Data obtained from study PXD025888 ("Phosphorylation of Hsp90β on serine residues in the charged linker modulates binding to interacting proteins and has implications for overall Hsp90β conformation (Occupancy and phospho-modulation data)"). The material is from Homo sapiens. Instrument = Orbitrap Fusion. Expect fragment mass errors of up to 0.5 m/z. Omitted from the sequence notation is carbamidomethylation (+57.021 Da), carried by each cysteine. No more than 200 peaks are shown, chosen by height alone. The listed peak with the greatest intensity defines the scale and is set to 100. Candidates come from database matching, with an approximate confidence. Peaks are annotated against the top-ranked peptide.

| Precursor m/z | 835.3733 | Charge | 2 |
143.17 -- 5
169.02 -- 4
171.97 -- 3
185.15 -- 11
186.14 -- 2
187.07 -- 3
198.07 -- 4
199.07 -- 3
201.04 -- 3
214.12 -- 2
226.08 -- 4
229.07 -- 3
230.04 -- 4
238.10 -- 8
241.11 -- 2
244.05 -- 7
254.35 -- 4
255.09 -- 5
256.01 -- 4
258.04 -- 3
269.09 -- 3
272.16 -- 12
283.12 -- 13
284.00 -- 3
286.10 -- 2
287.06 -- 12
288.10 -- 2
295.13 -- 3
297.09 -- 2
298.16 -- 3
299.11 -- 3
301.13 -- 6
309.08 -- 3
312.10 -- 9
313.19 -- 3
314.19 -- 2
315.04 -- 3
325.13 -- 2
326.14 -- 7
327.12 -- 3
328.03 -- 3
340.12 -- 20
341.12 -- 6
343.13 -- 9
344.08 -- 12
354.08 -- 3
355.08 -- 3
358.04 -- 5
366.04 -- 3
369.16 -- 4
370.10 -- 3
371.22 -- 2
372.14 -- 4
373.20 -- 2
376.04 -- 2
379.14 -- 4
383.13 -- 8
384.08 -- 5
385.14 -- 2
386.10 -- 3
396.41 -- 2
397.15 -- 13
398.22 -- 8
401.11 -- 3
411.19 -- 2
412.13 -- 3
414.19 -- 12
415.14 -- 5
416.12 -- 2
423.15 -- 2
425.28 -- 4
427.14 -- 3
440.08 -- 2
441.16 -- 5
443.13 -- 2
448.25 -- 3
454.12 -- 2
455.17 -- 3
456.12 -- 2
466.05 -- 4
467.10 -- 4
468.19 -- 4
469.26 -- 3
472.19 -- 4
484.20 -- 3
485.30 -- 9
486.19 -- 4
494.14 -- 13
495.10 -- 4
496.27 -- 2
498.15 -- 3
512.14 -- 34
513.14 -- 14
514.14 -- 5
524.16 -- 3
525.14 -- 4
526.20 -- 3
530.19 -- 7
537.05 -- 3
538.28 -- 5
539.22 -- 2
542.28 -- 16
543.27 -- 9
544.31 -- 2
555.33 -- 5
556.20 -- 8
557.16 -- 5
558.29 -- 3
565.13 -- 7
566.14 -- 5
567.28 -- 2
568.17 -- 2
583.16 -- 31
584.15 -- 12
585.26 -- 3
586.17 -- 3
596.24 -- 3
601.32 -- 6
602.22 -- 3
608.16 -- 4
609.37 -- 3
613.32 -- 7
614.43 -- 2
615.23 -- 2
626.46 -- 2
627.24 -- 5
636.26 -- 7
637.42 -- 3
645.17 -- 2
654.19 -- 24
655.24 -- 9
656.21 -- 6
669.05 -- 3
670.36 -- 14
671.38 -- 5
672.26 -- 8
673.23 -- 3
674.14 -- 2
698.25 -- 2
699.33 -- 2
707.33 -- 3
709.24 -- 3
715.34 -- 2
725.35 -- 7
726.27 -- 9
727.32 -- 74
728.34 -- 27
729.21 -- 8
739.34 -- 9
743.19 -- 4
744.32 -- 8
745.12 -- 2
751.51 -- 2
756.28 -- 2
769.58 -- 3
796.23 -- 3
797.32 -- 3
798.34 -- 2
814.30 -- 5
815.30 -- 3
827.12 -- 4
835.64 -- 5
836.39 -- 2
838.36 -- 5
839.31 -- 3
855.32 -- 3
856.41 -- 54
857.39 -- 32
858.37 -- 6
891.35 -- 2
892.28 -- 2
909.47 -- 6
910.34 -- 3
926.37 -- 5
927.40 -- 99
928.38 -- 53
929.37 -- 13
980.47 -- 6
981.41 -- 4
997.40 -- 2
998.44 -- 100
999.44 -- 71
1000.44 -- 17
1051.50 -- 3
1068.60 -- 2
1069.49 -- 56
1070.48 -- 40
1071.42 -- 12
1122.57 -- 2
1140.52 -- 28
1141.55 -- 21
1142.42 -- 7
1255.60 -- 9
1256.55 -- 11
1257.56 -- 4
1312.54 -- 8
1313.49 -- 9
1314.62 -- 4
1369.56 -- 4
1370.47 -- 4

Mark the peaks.
| m/z | ion |
|---|---|
| 185.15 | y1 |
| 272.16 | y2 |
| 343.13 | y3 |
| 414.19 | y4 |
| 485.30 | y5 |
| 542.28 | y6 |
| 613.32 | y7 |
| 670.36 | y8 |
| 727.32 | y9 |
| 856.41 | y10 |
| 927.40 | y11 |
| 998.44 | y12 |
| 1069.49 | y13 |
| 1140.52 | y14 |
| 1255.60 | y15 |
| 1312.54 | y16 |
| 1369.56 | y17 |
| 187.07 | b2 |
| 244.05 | b3 |
| 301.13 | b4 |
| 358.04 | b5 |
| 530.19 | b7 |
| 672.26 | b9 |
| 743.19 | b10 |
| 814.30 | b11 |
| 1256.55 | b17 |
| 255.09 | y2-NH3 |
| 325.13 | y3-H2O |
| 326.14 | y3-NH3 |
| 468.19 | y5-NH3 |
| 596.24 | y7-NH3 |
| 838.36 | y10-H2O |
| 980.47 | y12-H2O |
| 1051.50 | y13-H2O |
| 169.02 | b2-H2O |
| 226.08 | b3-H2O |
| 283.12 | b4-H2O |
| 340.12 | b5-H2O |
| 512.14 | b7-H2O |
| 583.16 | b8-H2O |
| 654.19 | b9-H2O |
| 397.15 | b6-H2O or y4-NH3 |
| 486.19 | y5 M+1 |
| 513.14 | b7-H2O M+1 |
| 584.15 | b8-H2O M+1 |
| 614.43 | y7 M+1 |
| 655.24 | b9-H2O M+1 |
| 671.38 | y8 M+1 |
| 673.23 | b9 M+1 |
| 728.34 | y9 M+1 |
| 815.30 | b11 M+1 |
| 857.39 | y10 M+1 |
| 928.38 | y11 M+1 |
| 999.44 | y12 M+1 |
| 1070.48 | y13 M+1 |
| 1141.55 | y14 M+1 |
| 1257.56 | b17 M+1 |
| 1370.47 | y17 M+1 |

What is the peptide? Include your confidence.
EGGGGGDAAAAEGGAGAAASR[+10.0083]
Confidence in the match: 0.99

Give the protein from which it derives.
Kinase suppressor of Ras 1 (KSR1, Q8IVT5), residues 16 to 36.

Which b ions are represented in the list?
b2, b3, b4, b5, b7, b9, b10, b11 and b17.

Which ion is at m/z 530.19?
What appears at m/z 530.19 is b7, namely the first 7 residues (EGGGGGD), charge 1+.

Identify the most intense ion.
m/z 998.44, ion y12, the last 12 residues (AAEGGAGAAASR), charge 1+.